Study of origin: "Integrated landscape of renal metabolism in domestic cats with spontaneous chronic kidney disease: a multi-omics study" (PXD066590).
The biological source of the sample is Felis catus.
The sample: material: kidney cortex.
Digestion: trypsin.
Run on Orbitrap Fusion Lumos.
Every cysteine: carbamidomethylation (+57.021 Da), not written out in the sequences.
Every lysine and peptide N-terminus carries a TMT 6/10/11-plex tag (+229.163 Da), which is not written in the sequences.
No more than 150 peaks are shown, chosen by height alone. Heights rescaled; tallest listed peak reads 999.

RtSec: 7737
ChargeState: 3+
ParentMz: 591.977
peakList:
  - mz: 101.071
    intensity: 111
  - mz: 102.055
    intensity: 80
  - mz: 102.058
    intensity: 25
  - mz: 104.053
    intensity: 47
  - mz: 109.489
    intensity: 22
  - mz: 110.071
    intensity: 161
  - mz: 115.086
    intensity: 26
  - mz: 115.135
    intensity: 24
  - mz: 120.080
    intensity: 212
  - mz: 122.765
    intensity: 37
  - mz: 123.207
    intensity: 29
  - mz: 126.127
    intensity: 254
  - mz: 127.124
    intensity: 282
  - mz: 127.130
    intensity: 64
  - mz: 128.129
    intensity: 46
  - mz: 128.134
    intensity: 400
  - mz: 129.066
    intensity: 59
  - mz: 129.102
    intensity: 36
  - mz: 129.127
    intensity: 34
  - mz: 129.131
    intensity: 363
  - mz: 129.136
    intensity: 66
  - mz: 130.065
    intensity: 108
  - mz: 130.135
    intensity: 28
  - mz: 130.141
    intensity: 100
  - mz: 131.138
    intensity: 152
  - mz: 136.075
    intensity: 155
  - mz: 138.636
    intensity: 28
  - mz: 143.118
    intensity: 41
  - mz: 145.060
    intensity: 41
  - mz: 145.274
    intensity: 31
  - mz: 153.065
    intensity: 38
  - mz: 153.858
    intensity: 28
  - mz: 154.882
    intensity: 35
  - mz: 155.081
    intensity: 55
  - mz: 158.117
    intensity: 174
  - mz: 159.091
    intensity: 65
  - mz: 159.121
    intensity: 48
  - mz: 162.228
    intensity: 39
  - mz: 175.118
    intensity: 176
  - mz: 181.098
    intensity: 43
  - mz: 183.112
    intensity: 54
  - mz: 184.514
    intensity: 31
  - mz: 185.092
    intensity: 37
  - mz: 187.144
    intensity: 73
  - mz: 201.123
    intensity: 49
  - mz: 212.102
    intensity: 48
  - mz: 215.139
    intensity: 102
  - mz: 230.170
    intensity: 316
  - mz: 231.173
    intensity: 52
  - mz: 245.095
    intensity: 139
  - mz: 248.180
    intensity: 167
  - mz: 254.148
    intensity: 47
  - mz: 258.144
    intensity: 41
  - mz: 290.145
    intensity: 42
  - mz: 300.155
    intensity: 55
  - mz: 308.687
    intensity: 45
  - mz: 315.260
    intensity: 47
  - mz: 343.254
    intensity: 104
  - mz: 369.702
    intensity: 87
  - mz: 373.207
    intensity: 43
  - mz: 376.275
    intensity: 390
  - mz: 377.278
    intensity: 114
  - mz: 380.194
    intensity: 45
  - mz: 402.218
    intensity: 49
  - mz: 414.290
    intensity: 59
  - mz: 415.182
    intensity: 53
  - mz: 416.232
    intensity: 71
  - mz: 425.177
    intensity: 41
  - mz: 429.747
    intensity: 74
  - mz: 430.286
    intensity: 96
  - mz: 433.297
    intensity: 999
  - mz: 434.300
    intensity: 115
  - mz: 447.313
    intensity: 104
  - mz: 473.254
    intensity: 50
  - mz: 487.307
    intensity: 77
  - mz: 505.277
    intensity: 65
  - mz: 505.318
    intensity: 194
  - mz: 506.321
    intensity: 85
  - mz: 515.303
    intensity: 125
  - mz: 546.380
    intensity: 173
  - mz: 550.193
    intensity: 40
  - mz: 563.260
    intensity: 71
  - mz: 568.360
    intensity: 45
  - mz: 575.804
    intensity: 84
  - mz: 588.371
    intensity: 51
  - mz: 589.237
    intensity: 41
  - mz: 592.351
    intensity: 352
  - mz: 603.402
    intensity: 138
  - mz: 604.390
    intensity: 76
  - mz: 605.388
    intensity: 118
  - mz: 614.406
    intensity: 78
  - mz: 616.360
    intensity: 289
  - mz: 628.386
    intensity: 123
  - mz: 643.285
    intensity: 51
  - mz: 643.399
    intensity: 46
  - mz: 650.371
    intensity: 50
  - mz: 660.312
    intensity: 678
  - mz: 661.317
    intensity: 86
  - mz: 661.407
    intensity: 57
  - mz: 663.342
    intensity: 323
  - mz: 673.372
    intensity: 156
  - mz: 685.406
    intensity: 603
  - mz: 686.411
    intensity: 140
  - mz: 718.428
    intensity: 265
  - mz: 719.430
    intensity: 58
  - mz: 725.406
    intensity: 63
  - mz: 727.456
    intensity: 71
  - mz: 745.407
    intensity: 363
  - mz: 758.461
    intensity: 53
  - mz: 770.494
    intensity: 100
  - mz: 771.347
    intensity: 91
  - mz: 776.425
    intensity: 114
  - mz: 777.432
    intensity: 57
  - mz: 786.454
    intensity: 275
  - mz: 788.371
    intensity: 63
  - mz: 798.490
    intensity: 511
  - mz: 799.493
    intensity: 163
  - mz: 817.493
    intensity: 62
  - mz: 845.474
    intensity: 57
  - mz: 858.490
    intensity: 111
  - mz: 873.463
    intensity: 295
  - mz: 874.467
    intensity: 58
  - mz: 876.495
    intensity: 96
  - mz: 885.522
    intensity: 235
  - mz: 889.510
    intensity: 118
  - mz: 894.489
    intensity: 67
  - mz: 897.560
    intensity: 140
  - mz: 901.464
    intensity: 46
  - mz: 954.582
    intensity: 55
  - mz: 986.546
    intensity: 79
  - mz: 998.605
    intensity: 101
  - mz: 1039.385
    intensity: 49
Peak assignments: 101.071 -> imm. Q | 102.055 -> imm. E | 126.127 -> reporter | 127.124 -> reporter | 127.130 -> reporter | 128.129 -> reporter | 128.134 -> reporter | 129.127 -> reporter | 129.131 -> reporter | 129.136 -> reporter | 130.135 -> reporter | 130.141 -> reporter | 131.138 -> reporter | 159.091 -> imm. W | 175.118 -> y1 | 230.170 -> whole tag | 231.173 -> whole tag iso1 | 290.145 -> y2 | 315.260 -> a1 | 343.254 -> b1 | 430.286 -> b2 | 563.260 -> y4 | 588.371 -> a3 | 616.360 -> b3 | 643.285 -> y5-NH3 | 660.312 -> y5 | 661.317 -> y5 iso1 | 745.407 -> b4 | 771.347 -> y6-NH3 | 788.371 -> y6 | 845.474 -> a5 | 873.463 -> b5 | 874.467 -> b5 iso1 | 986.546 -> b6
Proposed sequence: LSWEQLQPCLDR (prob. 0.99)
PTMs: only the fixed ones
Elemental formula: C75[13C]4H125N20[15N]O23S
Calculated monoisotopic mass: 1772.9082 Da
Intensity explained: 32%
From protein: Fucose kinase (FCSK, A0ABI7WAI7)
Location: 547-558
Measured neutral mass: 1772.909 Da
Stretches of unproven order: C9-L10